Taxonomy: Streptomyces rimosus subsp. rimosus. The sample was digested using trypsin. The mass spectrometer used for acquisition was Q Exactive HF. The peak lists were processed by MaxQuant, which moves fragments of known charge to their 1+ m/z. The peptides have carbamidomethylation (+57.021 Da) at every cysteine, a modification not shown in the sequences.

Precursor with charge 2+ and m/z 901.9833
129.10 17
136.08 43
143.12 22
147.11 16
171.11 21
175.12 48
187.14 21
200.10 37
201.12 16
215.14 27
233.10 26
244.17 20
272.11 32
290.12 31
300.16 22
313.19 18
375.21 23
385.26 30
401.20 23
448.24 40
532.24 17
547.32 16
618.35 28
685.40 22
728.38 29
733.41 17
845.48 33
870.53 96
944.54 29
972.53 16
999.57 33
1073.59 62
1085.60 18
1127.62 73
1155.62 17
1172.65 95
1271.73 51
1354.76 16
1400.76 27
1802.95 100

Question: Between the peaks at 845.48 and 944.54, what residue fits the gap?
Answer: The observed gap, 99.06, agrees with the residue mass of valine (V), 99.07.

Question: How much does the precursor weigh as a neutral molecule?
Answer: Computed: 1801.952 Da. Method: (m/z − 1.00728) × 2.

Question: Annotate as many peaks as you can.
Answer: [(147.11, "y1"), (448.24, "y4"), (618.35, "y6"), (845.48, "y8"), (944.54, "y9"), (1073.59, "y10"), (1172.65, "y11"), (1271.73, "y12"), (1400.76, "y13"), (233.10, "b2"), (290.12, "b3"), (532.24, "b5"), (129.10, "y1-H2O"), (1155.62, "y11-NH3"), (272.11, "b3-H2O"), (1802.95, "parent"), (300.16, "internal-GLE"), (401.20, "internal-TGLE")]

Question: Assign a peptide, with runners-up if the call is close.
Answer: MTGLEVVEVNIAVSDVK (0.99)

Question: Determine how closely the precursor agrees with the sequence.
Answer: Error +1.4 ppm vs. calculated m/z 901.9821.

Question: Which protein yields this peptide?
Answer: Alkaline shock protein 23 (SRIMR7_31900, A0ABY3Z9P9), residues 128 to 144.

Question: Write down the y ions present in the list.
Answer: y1, y4, y6, y8, y9, y10, y11, y12 and y13.

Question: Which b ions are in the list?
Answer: b2, b3 and b5.